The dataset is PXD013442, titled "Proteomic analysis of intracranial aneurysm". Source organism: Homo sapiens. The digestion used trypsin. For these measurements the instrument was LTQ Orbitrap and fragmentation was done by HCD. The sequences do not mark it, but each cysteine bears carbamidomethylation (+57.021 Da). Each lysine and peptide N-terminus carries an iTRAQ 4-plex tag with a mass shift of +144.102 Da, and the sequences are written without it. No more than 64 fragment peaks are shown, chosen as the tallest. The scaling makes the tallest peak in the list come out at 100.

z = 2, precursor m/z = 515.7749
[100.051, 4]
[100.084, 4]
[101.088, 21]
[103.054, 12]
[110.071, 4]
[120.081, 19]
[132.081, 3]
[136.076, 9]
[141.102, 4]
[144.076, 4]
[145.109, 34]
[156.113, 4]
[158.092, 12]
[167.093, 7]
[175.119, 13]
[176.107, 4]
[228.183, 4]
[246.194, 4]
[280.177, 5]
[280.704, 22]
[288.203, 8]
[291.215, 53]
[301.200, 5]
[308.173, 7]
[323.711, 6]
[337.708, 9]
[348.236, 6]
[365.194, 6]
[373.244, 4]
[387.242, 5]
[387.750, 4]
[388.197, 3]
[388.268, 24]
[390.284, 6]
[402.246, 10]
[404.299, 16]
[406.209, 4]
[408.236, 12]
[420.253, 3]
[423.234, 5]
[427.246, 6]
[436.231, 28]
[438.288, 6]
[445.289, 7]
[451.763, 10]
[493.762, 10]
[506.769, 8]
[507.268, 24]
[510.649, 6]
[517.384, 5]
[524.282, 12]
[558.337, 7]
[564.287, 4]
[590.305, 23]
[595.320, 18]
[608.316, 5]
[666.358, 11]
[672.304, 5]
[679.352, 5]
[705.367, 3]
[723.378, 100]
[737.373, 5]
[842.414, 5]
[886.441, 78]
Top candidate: YGAATFTR, 99%
Mass error: -1.2 ppm
Matched intensity: 47%
Bond coverage: 6 of 7
Observed mass: 1029.535 Da
Explained peaks: y1 175.119, y3 423.234, y4 524.282, y5 595.320, y6 666.358, y7 723.378, b1 308.173, b2 365.194, b3 436.231, b4 507.268, b5 608.316, y1-NH3 158.092, y3-NH3 406.209, y7-H2O 705.367, b5-H2O 590.305, b6-H2O 737.373, a1 280.177, a3 408.236, parent-H2O++ 506.769, imm F 120.081, imm Y 136.076, tag ion 145.109